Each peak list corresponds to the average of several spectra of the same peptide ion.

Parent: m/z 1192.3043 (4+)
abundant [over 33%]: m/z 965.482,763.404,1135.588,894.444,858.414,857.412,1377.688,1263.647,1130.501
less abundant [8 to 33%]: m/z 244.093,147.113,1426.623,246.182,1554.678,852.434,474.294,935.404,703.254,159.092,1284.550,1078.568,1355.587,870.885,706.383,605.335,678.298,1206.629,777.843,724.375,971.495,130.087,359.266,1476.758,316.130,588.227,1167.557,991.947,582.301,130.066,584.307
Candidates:
1) DQSQEDPREAQAAQWELNYVALDGNIGC[Carbamidomethyl]MVNGAGLAMGTMDIVK (prob. 0.99)
PTMs: carbamidomethylation on C28
Monoisotopic mass: 4765.1881 Da
Intensity explained: 81%
Backbone bonds with an ion: 26 of 43
From protein: Succinate--CoA ligase [ADP-forming] subunit beta (sucC, P0A836)
Residues: 234-277
Species: Escherichia coli
Stretches of unproven order: D1-Q2, S3-E5, P7-Q11, N18-Y19, V20-M29
Labelled peaks: y1 = 147.113, y2 = 246.182, y3 = 359.266, y4 = 474.294, y5 = 605.335, y6 = 706.383, y7 = 763.404, y8 = 894.444, y9 = 965.482, y10 = 1078.568, y11 = 1135.588, y12 = 1206.629, y13 = 1263.647, y14 = 1377.688, y15 = 1476.758, b2 = 244.093, b5 = 588.227, b6 = 703.254, b11 = 1284.550, b12 = 1355.587, b12 2+ = 678.298, b13 = 1426.623, b14 = 1554.678, b14 2+ = 777.843, b15 2+ = 870.885, b16 2+ = 935.404, b17 2+ = 991.947, b19 2+ = 1130.501, y1-NH3 = 130.087, int WE = 316.130, int PREAQ = 582.301, W immonium = 159.092

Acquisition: The sample originates from Escherichia coli. Fragmentation was carried out by HCD.